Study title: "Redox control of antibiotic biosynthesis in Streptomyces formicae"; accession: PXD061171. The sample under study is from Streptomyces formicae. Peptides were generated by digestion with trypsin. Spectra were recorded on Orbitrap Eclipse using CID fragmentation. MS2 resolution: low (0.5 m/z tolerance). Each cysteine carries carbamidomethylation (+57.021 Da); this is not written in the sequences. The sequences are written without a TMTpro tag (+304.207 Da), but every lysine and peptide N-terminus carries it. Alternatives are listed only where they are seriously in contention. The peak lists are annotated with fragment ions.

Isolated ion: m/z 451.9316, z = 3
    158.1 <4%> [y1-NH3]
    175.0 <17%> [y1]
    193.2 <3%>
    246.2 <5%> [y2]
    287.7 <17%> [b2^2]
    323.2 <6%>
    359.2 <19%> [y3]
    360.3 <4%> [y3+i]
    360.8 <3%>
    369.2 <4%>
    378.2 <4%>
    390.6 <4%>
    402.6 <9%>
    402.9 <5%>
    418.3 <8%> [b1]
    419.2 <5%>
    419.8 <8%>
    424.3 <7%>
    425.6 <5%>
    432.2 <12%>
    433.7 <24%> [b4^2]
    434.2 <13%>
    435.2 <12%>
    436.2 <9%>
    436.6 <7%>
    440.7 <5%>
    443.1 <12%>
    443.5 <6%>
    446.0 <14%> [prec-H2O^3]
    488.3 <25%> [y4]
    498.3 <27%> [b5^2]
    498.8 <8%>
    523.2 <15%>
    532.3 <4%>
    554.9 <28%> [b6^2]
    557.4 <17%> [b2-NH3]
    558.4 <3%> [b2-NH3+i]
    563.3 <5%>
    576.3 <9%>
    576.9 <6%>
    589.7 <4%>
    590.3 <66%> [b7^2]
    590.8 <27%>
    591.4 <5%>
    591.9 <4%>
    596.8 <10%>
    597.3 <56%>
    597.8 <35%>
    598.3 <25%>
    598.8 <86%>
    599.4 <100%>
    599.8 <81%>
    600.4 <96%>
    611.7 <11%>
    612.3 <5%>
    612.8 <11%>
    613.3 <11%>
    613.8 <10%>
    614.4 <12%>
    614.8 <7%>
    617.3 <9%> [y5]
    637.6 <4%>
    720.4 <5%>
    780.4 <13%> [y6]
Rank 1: LRYEELAR
Estimated confidence: 0.99
Molecular formula: C54[13C]7H101N15[15N]2O17
Calculated monoisotopic mass: 1352.7737 Da
Precursor mass error: -0.5 ppm
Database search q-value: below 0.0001
Protein match: Transcriptional regulator, TetR family (KY5_4206c, A0A291QCM2)
Organism: Streptomyces formicae
Measured neutral mass: 1352.773 Da
Order not shown by the fragments: none